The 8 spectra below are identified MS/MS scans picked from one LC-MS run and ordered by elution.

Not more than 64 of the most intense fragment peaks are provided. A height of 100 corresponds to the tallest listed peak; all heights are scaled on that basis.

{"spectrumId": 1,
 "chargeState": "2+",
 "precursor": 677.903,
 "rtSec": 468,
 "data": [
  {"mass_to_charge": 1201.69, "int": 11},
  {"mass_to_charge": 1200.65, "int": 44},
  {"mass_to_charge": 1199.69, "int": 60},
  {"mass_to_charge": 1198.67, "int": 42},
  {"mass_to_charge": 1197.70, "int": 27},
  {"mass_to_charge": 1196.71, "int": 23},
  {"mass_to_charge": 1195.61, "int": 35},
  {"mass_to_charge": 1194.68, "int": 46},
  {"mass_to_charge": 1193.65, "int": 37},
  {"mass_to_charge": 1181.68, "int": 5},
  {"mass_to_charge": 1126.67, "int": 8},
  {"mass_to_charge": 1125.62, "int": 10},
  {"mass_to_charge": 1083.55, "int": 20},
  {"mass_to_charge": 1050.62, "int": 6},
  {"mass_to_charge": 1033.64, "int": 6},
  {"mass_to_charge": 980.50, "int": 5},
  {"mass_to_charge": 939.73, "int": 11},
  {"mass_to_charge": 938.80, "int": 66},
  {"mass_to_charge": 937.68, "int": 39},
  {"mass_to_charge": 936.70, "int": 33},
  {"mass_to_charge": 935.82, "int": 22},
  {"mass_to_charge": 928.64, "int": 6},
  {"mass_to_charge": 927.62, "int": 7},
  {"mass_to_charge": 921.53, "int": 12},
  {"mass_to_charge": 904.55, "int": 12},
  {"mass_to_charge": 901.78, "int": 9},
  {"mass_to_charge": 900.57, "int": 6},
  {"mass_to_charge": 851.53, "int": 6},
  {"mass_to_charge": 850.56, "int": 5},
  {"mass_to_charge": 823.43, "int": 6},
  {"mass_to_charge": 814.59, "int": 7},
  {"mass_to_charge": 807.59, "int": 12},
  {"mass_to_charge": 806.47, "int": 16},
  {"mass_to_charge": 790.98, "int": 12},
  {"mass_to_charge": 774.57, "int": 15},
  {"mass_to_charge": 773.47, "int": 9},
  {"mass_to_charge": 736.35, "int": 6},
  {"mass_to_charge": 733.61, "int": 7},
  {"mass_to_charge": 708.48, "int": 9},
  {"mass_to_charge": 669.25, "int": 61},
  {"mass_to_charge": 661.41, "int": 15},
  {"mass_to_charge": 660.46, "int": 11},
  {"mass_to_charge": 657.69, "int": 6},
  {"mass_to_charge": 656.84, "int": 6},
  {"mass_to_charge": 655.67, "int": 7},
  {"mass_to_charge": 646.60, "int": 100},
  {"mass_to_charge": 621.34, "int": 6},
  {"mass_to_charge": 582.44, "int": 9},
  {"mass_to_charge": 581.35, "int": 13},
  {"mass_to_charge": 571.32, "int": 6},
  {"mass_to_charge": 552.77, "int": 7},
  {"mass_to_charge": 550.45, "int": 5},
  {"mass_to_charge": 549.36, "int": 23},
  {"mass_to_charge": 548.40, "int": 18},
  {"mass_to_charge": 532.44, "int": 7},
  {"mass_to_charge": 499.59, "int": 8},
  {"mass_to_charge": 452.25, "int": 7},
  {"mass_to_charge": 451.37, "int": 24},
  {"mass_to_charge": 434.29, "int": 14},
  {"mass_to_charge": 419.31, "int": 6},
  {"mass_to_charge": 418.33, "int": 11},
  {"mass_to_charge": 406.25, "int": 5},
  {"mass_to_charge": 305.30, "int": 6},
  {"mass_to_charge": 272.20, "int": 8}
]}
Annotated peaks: a_1 (406.25); b_1 (434.29); y_1 (451.37); y_1 isotope (452.25); b_3 (548.40); y_3 (621.34); prec-H2O^2 (669.25); b_5-H2O (773.47); b_6 (904.55); y_6 (921.53)
Sequence: (+304.21)-EGGWGLK(+304.21), 0.90

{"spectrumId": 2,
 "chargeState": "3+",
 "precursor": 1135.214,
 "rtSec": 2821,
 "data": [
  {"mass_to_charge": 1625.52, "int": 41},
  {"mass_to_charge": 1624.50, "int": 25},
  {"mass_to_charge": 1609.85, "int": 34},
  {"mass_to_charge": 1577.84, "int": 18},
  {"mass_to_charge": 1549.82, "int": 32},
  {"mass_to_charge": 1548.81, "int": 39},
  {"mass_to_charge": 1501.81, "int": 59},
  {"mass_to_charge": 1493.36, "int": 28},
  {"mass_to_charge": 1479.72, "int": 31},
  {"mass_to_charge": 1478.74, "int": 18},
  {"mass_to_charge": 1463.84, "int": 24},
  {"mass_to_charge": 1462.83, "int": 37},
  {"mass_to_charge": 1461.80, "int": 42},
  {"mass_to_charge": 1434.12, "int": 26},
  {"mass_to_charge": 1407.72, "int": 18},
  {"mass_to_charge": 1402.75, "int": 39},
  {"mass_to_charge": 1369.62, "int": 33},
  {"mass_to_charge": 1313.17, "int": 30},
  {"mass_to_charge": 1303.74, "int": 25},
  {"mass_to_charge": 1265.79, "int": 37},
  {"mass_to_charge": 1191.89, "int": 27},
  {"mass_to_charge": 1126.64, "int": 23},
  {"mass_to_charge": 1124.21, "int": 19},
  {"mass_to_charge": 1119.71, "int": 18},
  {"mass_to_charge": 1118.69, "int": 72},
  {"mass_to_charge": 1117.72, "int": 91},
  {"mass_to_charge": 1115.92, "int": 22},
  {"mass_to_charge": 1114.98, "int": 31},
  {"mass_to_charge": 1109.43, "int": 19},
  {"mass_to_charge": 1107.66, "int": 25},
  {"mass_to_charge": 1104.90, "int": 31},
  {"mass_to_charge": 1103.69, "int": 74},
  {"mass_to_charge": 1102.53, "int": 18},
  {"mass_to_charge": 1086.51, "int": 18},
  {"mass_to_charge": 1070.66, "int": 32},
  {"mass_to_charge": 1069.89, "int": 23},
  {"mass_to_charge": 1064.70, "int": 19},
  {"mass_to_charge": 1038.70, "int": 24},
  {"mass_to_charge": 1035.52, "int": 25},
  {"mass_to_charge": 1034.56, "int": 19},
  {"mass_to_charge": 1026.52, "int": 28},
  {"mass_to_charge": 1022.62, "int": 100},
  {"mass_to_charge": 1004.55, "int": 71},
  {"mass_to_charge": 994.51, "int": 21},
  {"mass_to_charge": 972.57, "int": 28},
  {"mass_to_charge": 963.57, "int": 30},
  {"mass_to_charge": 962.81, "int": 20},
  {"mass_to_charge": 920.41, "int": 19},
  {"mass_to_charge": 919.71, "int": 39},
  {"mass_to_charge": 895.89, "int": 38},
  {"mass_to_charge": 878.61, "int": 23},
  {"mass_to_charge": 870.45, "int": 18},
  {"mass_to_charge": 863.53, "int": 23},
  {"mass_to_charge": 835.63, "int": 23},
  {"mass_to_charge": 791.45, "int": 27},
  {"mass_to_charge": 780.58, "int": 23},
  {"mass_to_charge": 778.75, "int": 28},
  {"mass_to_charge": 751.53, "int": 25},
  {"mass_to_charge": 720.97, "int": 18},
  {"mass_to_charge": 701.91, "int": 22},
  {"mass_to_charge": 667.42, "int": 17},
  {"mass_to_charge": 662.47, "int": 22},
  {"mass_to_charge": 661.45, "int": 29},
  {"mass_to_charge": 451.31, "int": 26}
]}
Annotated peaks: y_1 (451.31); y_3 (667.42); b_9^2 (720.97); b_10^2 (778.75); y_4 (780.58); b_11^2 (835.63); b_5 or b_12^2 (878.61); y_6 (1022.62); b_16^2 (1069.89); b_18^2 (1191.89); y_8 (1265.79); b_20-H2O^2 (1303.74); b_21^2 (1369.62); b_22^2 (1434.12); y_10 (1461.80); y_10 isotope (1462.83); y_11 (1548.81); y_11 isotope (1549.82)
Sequence: (+304.21)-DSGQWHYFDDNSVSPVNENQIESK(+304.21), 0.99

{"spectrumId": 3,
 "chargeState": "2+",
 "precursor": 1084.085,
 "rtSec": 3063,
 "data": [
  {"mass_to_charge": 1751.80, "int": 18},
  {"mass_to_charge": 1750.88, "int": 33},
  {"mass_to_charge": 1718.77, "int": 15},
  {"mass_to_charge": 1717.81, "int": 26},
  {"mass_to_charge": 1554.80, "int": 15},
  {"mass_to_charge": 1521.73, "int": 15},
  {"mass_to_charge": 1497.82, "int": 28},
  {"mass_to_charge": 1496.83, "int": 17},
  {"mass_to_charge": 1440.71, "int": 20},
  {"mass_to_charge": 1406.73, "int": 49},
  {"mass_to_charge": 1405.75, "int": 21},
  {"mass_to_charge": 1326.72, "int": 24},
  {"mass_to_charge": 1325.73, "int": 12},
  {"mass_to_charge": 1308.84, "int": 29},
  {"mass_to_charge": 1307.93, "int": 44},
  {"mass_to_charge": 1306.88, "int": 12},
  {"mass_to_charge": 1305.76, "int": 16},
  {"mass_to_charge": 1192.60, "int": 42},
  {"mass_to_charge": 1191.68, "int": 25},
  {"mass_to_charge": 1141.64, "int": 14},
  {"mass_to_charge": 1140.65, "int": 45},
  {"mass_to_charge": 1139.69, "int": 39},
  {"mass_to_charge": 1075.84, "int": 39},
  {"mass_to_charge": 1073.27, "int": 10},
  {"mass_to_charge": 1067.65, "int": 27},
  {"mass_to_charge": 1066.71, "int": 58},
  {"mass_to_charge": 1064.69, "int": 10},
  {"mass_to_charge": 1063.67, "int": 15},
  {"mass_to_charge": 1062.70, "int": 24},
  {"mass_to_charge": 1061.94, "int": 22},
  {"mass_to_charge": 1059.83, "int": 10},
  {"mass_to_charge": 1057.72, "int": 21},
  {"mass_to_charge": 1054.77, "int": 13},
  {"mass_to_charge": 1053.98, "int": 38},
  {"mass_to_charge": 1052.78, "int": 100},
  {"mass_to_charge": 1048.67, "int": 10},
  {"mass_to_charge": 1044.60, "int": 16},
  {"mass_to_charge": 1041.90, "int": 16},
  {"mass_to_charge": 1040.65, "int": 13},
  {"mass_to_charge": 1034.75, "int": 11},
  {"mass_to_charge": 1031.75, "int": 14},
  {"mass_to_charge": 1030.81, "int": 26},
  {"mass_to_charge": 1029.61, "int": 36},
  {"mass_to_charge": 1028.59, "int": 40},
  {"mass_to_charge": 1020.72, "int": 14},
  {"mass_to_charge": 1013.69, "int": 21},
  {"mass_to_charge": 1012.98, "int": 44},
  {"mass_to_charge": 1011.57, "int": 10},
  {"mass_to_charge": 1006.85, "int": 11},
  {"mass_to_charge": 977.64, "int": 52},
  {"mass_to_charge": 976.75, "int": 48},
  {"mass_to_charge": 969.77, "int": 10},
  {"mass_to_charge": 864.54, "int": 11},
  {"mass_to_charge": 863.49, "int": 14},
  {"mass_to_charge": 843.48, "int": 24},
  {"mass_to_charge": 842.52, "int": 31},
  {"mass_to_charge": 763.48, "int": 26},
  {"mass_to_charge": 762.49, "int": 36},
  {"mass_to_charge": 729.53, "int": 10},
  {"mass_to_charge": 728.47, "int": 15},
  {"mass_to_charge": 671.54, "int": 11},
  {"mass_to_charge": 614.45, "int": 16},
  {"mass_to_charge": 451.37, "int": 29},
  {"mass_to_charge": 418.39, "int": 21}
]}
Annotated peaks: b_1 (418.39); y_1 (451.37); y_2 (614.45); y_3 (728.47); b_4 (762.49); y_4 (842.52); b_5 (863.49); b_6 (976.75); y_5-NH3 (1011.57); y_5 (1028.59); b_7 (1139.69); y_6 (1191.68); b_8 (1325.73); y_8 (1405.75)
Sequence: (+304.21)-ITQDTLYWNNYK(+304.21), 0.99

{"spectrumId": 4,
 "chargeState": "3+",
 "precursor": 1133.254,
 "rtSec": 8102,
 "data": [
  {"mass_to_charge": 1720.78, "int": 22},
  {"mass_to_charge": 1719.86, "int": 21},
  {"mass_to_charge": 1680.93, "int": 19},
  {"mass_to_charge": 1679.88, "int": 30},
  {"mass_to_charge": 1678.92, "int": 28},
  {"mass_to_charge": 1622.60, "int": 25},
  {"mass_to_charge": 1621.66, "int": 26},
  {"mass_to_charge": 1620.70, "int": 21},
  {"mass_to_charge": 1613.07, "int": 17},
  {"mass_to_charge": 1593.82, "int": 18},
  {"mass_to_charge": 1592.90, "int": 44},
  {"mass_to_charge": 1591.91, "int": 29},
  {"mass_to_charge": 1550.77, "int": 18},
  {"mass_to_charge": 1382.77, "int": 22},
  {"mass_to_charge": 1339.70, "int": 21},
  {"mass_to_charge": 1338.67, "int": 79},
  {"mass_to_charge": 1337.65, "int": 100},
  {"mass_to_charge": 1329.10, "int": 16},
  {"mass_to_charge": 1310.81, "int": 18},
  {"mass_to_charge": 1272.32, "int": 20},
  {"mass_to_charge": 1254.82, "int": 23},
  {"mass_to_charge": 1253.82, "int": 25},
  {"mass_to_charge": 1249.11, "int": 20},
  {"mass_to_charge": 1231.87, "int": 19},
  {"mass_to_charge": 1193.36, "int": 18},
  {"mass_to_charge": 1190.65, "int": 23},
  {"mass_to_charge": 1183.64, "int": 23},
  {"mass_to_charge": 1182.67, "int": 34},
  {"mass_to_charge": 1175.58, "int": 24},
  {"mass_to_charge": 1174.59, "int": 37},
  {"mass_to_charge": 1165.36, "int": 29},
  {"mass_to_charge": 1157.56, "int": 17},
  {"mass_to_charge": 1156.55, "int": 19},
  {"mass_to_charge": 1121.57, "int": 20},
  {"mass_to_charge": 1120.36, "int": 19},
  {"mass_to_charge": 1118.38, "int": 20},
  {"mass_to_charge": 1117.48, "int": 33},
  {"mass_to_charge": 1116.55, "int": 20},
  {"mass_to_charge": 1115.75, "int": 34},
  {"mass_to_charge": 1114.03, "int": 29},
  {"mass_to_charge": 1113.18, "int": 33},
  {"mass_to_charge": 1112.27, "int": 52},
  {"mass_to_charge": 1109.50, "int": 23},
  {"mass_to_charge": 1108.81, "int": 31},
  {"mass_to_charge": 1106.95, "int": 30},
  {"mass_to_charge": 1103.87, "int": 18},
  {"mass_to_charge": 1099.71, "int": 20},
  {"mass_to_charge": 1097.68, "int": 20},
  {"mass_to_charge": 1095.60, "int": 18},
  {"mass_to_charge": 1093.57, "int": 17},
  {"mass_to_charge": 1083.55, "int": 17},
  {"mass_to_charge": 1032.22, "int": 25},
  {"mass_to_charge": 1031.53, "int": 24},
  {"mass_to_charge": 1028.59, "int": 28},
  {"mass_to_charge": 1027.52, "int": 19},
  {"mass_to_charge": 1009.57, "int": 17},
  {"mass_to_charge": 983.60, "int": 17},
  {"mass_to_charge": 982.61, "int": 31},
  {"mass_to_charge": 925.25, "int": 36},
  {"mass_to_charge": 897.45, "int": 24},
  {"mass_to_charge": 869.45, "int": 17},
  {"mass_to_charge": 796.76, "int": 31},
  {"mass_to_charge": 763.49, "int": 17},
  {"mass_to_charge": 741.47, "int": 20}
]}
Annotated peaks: y_6 (741.47); b_4 (763.49); y_14^2 (796.76); y_7 (869.45); y_17^2 (925.25); y_8 or y_18^2 (982.61); b_6 (1027.52); y_9 (1095.60); b_17-H2O^2 (1099.71); b_17^2 (1108.81); b_7 (1174.59); b_7 isotope (1175.58); y_10 (1182.67); y_10 isotope (1183.64); y_11 (1253.82); y_11 isotope (1254.82); b_8 (1337.65); b_8 isotope (1338.67); y_24^2 (1382.77); y_14 (1591.91); b_11 (1620.70); b_11 isotope (1621.66); y_15 (1678.92); y_15 isotope (1679.88); b_12 (1719.86); b_12 isotope (1720.78)
Sequence: (+304.21)-LSEEYTFYPDAVSPLQASILQLQHGMR, 0.99

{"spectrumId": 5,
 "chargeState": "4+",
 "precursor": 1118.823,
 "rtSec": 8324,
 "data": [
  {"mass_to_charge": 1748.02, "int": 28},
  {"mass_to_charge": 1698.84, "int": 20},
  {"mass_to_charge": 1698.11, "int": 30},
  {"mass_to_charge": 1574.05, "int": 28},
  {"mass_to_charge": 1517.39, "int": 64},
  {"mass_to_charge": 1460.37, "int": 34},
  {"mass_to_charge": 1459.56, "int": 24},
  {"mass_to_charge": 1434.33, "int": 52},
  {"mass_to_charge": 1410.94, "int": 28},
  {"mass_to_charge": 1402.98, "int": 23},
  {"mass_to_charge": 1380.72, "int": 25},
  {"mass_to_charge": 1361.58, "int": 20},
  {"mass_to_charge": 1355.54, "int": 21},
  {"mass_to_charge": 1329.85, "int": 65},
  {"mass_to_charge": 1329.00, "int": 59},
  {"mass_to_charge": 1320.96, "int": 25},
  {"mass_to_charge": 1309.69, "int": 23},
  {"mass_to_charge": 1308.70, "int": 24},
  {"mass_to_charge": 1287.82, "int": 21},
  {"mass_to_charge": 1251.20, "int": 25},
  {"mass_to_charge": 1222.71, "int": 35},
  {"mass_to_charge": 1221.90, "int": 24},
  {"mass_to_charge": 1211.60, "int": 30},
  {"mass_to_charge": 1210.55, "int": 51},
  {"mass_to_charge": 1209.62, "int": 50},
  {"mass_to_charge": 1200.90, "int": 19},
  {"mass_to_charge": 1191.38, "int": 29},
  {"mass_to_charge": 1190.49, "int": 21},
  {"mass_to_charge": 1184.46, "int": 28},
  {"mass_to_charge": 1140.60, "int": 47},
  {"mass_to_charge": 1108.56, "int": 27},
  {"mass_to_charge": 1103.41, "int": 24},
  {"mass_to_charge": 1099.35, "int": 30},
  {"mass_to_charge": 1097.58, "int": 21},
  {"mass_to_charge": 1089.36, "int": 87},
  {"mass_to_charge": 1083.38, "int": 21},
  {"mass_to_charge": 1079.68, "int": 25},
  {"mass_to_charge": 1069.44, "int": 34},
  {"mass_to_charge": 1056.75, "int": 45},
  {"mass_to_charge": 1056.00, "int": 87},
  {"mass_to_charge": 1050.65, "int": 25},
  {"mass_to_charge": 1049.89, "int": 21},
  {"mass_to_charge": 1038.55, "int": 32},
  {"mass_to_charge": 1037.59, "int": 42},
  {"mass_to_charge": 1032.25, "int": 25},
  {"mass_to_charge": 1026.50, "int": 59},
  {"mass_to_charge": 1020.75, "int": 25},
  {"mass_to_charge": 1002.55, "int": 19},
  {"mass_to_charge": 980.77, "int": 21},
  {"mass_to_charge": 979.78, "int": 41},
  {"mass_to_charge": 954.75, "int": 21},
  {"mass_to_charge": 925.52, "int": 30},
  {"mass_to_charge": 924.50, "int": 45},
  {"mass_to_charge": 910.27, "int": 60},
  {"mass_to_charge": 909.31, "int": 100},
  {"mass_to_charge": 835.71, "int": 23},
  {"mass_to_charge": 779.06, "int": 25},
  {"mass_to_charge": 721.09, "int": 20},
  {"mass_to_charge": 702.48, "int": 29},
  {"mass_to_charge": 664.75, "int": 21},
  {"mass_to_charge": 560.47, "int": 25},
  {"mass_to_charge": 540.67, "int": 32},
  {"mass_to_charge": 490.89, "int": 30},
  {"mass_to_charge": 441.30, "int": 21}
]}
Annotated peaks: b_6^2 (441.30); b_7^2 (490.89); b_8^2 (540.67); b_3 (560.47); b_10^2 (664.75); b_11^2 (721.09); b_13^2 (835.71); b_14^2 (909.31); y_8 (924.50); y_8 isotope (925.52); b_26^3 (1032.25); y_9 (1037.59); y_9 isotope (1038.55); b_27^3 (1056.00); b_8 (1079.68); y_10 (1108.56); b_19^2 (1190.49); y_11 (1209.62); b_32^3 (1221.90); y_12 (1308.70); y_12 isotope (1309.69); y_25^2 (1329.00); y_27^2 or b_24-H2O^2 (1459.56)
Sequence: (+304.21)-AALPSHVVTM(+15.99)LDNFPTNLHPMSQLSAAVTALNSESNFAR, 0.85; else (+304.21)-AALPSHVVTMLDNFPTNLHPM(+15.99)SQLSAAVTALNSESNFAR, 0.05
Same sequence; the site is what is uncertain.

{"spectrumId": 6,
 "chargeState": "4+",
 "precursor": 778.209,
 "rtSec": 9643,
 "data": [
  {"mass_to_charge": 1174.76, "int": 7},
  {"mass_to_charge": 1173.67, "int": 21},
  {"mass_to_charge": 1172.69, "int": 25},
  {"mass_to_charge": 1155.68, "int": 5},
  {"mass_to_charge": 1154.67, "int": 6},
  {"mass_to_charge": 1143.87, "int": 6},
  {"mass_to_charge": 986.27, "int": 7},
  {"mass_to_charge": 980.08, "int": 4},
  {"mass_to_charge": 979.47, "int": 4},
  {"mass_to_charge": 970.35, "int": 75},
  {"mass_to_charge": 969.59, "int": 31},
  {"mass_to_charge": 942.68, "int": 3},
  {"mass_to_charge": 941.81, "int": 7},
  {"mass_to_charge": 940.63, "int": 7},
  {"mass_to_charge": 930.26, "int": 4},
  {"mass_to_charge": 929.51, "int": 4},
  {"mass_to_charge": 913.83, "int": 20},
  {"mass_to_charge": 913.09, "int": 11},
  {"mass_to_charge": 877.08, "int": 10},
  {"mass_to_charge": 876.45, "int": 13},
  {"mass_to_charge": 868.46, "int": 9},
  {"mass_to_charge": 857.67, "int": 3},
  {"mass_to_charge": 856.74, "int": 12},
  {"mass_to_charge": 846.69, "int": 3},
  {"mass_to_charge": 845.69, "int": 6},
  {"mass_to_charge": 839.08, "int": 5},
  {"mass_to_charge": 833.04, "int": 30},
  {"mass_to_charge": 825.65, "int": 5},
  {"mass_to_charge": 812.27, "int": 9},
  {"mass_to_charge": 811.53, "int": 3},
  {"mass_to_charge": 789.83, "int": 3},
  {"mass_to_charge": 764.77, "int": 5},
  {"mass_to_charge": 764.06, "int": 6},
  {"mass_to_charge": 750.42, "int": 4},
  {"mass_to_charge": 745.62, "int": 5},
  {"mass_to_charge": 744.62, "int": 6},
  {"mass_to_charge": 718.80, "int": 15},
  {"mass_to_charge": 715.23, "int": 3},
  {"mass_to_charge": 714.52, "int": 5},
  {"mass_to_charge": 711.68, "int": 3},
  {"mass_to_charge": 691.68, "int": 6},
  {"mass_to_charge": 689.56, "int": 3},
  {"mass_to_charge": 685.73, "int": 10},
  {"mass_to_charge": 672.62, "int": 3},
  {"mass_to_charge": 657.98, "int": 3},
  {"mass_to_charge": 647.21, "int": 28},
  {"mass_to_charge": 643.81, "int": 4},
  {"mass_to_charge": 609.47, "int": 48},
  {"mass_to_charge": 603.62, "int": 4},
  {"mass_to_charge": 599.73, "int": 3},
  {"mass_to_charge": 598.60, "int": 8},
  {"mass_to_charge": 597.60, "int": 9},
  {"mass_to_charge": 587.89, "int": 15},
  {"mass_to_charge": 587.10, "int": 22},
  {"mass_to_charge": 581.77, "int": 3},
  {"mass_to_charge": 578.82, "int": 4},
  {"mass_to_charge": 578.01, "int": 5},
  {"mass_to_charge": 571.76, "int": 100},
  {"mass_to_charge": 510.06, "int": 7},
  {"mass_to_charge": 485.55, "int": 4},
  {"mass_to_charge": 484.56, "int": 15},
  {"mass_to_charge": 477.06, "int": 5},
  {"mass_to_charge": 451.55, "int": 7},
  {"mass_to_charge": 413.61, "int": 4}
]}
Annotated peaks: y_4 (484.56); y_4 isotope (485.55); y_10^2 (587.10); y_5 (597.60); y_6 (744.62); y_15-H2O^2 (833.04); y_7 (845.69); y_7 isotope (846.69); b_10^2 (856.74); b_11^2 (913.09); b_12^2 (969.59); y_10 or y_18^2 (1172.69)
Sequence: (+304.21)-AYDLLDK(+304.21)VNALLPTETFIPVIR, 0.90

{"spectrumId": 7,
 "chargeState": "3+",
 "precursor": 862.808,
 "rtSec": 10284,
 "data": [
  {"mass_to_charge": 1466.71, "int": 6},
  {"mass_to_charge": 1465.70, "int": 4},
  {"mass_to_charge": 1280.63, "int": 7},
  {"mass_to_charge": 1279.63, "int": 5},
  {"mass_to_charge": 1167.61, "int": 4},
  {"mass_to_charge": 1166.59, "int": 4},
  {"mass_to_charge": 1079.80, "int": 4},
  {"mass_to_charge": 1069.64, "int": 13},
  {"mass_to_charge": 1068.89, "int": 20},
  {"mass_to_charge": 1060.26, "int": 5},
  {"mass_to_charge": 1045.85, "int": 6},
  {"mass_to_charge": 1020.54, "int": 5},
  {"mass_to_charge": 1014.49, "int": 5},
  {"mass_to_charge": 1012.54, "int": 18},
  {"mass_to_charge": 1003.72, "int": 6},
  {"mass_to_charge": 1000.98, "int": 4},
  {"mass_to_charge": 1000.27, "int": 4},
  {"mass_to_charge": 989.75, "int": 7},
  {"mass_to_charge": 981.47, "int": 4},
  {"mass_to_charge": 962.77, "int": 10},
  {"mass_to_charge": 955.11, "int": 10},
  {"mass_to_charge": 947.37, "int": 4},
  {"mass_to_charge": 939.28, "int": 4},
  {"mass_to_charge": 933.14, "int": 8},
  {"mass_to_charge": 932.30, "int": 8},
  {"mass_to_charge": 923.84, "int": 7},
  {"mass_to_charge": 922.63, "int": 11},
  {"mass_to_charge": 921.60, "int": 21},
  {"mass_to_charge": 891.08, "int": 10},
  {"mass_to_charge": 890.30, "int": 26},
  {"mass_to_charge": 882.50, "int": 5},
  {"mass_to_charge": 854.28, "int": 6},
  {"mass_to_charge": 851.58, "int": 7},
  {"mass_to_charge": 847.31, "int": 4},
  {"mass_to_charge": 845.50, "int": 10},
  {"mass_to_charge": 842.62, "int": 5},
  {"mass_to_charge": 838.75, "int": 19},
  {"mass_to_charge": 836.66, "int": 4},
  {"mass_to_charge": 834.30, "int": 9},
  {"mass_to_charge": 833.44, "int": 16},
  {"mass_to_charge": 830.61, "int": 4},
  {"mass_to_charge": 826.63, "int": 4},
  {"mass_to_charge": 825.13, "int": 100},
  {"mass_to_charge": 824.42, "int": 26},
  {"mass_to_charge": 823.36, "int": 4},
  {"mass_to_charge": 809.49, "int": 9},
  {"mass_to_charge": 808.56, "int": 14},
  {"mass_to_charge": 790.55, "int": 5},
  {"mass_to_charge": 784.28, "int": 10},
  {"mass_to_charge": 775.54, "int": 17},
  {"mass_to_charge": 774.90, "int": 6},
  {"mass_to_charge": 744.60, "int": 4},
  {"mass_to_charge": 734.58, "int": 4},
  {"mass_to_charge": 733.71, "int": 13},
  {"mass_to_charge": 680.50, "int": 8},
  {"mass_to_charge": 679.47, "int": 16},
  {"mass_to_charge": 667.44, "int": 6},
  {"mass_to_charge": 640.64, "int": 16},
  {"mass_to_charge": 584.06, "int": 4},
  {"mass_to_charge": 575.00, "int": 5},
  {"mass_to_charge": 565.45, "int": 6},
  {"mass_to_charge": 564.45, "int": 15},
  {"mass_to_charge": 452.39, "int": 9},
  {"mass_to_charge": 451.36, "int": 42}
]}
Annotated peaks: y_1 (451.36); y_1 isotope (452.39); y_2 (564.45); y_2 isotope (565.45); b_8^2 (640.64); b_3 (667.44); y_3 (679.47); y_3 isotope (680.50); b_9^2 (733.71); b_10-H2O^2 (774.90); b_10^2 (784.28); y_4-H2O (790.55); y_4 (808.56); y_4 isotope (809.49); b_11-H2O^2 (824.42); b_11^2 (833.44); y_11-H2O^2 (838.75); b_12^2 (890.30); y_5 (921.60); y_5 isotope (922.63); y_6 (1020.54); b_15^2 (1068.89); b_7 (1166.59); b_8 (1279.63); b_9 (1465.70)
Sequence: (+304.21)-SQFPESWLWTVIEDLK(+304.21), 0.99

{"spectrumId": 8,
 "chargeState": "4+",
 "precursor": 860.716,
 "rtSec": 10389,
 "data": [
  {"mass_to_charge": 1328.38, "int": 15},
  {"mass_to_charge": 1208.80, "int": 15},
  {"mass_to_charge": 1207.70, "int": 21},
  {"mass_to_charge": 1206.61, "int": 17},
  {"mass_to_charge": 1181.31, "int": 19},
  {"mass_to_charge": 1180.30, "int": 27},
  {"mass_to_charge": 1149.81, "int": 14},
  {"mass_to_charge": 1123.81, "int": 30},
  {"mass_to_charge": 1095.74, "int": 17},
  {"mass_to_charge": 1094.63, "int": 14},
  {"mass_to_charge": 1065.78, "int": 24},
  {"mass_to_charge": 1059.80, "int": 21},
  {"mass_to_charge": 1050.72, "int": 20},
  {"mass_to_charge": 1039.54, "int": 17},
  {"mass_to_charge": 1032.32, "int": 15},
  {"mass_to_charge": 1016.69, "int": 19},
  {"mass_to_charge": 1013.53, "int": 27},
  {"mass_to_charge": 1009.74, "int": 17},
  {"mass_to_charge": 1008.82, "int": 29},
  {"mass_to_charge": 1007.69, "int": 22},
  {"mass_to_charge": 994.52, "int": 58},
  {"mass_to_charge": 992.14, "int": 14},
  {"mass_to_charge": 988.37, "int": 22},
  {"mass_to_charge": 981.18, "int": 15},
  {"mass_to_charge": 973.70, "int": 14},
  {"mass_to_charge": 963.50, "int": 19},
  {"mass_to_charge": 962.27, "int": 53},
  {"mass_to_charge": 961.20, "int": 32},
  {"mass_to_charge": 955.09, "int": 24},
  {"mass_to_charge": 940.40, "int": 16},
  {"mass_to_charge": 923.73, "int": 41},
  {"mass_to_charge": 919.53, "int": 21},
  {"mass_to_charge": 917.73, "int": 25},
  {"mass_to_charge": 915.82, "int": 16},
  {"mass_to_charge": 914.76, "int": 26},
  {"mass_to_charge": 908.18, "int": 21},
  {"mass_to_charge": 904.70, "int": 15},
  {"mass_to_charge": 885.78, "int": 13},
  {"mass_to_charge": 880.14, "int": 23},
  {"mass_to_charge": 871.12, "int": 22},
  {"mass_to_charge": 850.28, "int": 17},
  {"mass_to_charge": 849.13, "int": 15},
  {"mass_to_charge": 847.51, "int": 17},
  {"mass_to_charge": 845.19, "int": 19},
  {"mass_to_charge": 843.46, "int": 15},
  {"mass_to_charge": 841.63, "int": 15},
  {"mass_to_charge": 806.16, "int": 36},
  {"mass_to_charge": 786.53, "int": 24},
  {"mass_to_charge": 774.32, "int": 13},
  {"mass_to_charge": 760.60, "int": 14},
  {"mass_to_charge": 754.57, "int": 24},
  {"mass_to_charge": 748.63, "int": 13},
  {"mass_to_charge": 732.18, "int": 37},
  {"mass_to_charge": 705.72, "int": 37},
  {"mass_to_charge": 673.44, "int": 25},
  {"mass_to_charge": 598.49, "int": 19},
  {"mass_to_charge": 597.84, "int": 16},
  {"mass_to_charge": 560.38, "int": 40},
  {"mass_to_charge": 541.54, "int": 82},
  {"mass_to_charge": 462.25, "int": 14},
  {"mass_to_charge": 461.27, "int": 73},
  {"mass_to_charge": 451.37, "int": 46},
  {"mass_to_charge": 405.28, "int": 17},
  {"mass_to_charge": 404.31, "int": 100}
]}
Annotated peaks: y_4 or b_1 (404.31); y_5 (461.27); y_5 isotope (462.25); b_8^2 (541.54); y_6 (560.38); y_7 (673.44); b_5 (754.57); y_8 (786.53); b_15^2 (914.76); b_16-H2O^2 (962.27); y_10 (1013.53); y_20^2 (1059.80); y_21^2 (1123.81); b_19^2 (1149.81); y_22^2 (1180.30)
Sequence: (+304.21)-VPGPVQQALQSAEMSLDEIEQVILVGGATR, 0.90

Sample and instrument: The sample material stems from Homo sapiens. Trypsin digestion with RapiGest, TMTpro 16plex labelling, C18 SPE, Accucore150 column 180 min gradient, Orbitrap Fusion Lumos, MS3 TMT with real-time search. Sample details: strain: HEK293T; material: cultured cells; extract: AHA-labelled newly synthesized proteins, streptavidin enrichment. Cleaved with trypsin. Tandem mass spectra were obtained on Orbitrap Fusion Lumos by means of CID fragmentation. Low-resolution MS/MS; allow 0.5 m/z on fragment masses.